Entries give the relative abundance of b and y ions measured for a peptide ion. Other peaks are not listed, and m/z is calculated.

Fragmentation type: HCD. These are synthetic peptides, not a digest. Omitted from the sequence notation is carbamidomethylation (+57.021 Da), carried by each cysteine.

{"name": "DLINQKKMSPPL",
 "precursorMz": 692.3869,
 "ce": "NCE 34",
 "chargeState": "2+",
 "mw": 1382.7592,
 "msms": [[326.207, 100, "y(3)"], [229.155, 78, "y(2)"], [229.118, 55, "b(2)"], [132.102, 50, "y(1)"], [342.202, 14, "b(3)"], [626.840, 12, "b(11)++"], [521.789, 11, "y(9)++"], [1058.566, 11, "b(9)"], [971.534, 10, "b(8)"], [800.470, 9, "y(7)"], [413.239, 8, "y(4)"], [578.331, 7, "y(10)++"], [672.375, 6, "y(6)"], [456.245, 5, "b(4)"]]}

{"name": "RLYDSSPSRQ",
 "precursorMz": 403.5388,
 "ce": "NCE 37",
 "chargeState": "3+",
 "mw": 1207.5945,
 "msms": [[487.262, 100, "y(4)"], [548.283, 84, "b(4)"], [147.076, 46, "y(1)"], [244.135, 45, "y(4)++"], [390.210, 35, "y(3)"], [303.178, 30, "y(2)"], [270.192, 30, "b(2)"], [433.256, 29, "b(3)"], [635.315, 20, "b(5)"]]}

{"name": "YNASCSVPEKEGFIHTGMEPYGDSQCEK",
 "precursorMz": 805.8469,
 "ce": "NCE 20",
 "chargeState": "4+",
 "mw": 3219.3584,
 "msms": [[982.411, 100, "b(26)+++"], [981.758, 76, "y(26)+++"], [278.114, 42, "b(2)"], [958.079, 34, "y(25)+++"], [542.224, 32, "y(9)++"], [823.325, 24, "y(7)"], [1019.772, 24, "y(27)+++"], [1069.469, 20, "b(19)++"], [1083.441, 20, "y(9)"], [813.691, 17, "y(21)+++"], [349.151, 13, "b(3)"], [929.067, 12, "b(25)+++"], [929.068, 12, "y(24)+++"], [713.315, 11, "b(19)+++"], [745.666, 10, "b(20)+++"], [1220.033, 7, "y(21)++"], [651.277, 6, "y(5)"], [436.183, 6, "b(4)"], [436.186, 6, "y(3)"], [875.725, 5, "y(23)+++"], [766.304, 5, "y(6)"], [819.830, 3, "y(14)++"], [791.864, 3, "b(14)++"], [564.245, 3, "y(4)"], [412.166, 2, "y(7)++"], [1106.985, 2, "y(19)++"]]}

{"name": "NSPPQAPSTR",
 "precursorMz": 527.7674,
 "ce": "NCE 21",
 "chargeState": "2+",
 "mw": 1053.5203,
 "msms": [[427.230, 100, "y(8)++"], [853.453, 8, "y(8)"], [756.400, 6, "y(7)"], [202.082, 4, "b(2)"], [470.746, 4, "y(9)++"], [460.251, 3, "y(4)"], [299.135, 2, "b(3)"], [595.283, 2, "b(6)"], [531.289, 1, "y(5)"], [659.347, 1, "y(6)"], [524.246, 1, "b(5)"], [378.704, 1, "y(7)++"], [396.188, 1, "b(4)"], [175.119, 1, "y(1)"]]}